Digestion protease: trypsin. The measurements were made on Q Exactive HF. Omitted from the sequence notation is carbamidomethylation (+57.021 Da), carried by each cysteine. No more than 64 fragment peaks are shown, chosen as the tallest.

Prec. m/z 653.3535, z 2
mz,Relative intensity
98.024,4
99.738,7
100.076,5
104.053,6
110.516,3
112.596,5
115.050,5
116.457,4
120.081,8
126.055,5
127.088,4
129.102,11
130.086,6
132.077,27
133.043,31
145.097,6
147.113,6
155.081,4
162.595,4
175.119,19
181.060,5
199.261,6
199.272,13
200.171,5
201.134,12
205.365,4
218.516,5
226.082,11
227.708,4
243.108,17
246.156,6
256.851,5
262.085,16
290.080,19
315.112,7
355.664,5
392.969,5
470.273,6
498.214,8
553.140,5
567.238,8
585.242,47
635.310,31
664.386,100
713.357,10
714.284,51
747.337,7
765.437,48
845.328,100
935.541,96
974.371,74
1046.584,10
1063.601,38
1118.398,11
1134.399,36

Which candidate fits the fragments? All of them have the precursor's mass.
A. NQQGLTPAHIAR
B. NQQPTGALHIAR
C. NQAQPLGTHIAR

NQQGLTPAHIAR (A). Matched b and y ions per candidate: 7 for A, 5 for B and 4 for C.

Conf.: 0.99
Fragment annotation:
mz,ion
175.119,y1
226.082,b2-NH3
243.108,b2
246.156,y2
664.386,y6
765.437,y7
935.541,y9
1063.601,y10